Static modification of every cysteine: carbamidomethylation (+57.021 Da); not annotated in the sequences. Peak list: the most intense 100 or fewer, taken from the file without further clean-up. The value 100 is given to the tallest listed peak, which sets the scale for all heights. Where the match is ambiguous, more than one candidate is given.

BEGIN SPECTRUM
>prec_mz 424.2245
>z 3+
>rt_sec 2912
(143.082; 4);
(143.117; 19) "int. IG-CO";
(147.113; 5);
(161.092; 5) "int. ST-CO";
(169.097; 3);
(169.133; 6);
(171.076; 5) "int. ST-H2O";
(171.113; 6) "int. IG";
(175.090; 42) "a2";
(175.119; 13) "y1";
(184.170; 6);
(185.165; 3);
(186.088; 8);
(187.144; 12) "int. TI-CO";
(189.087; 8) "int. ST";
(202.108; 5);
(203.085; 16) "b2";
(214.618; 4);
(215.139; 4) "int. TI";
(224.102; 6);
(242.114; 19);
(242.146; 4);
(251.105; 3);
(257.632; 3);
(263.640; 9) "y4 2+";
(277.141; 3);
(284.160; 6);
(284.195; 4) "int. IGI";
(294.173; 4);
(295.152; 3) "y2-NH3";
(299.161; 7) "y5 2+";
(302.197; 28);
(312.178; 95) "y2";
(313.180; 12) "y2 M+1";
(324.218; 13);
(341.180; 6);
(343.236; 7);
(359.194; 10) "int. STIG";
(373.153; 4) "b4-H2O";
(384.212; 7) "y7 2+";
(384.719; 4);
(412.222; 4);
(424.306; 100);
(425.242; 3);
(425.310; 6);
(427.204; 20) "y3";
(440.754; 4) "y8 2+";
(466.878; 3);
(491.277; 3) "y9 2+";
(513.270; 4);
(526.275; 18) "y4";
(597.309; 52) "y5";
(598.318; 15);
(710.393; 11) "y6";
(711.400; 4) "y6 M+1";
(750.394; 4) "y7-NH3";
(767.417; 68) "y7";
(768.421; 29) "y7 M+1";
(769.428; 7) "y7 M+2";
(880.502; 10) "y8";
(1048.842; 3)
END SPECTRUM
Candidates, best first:
* MASTIGIAVDHR	confident
Modifications: none; Calculated mass: 1269.6500 Da; Bonds covered: 10 of 11; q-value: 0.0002; Neutral mass: 1269.652 Da; Order taken from the database: M1-A2

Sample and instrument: The study covers Ramazzottius varieornatus and Hypsibius exemplaris. Sample details: material: storage cells; treatment: starved 48 h. For digestion, trypsin was used. The mass spectrometer used was Orbitrap Exploris 480, with HCD as the fragmentation method.